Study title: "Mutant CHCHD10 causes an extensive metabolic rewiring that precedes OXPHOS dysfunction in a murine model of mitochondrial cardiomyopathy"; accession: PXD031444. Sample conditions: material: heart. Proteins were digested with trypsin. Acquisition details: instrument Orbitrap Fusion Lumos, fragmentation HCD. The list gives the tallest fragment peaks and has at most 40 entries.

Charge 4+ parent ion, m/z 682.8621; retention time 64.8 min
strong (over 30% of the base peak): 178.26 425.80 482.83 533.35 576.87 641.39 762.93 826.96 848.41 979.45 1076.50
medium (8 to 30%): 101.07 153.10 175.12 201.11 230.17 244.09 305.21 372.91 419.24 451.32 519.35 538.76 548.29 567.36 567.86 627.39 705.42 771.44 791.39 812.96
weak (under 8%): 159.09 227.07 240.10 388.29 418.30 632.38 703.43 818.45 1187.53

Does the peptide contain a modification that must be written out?
Yes, list a TMTpro tag on the N-terminus and a TMTpro tag on K2.

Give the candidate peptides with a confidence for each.
[TMTpro]-LK[TMTpro]NTSEQDQPMGGWEMIR 0.90

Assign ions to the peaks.
175.12 y1 | 419.24 y3 | 548.29 y4 | 791.39 y6 | 848.41 y7 | 979.45 y8 | 1076.50 y9 | 538.76 y9^2 | 418.30 b1 | 425.80 b2^2 | 482.83 b3^2 | 533.35 b4^2 | 576.87 b5^2 | 641.39 b6^2 | 705.42 b7^2 | 762.93 b8^2 | 826.96 b9^2 | 1187.53 y10-NH3 | 567.86 b5-H2O^2 | 632.38 b6-H2O^2 | 818.45 b9-NH3^2 | 244.09 internal QD | 101.07 imm Q | 159.09 imm W | 305.21 cleaved tag

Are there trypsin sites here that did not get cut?
The missed-cleavage count is 1, with no cut after K2.

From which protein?
Lamin-B1 (Lmnb1, P14733), residues 457 to 474.

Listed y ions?
y1, y3, y4, y6, y7, y8 and y9.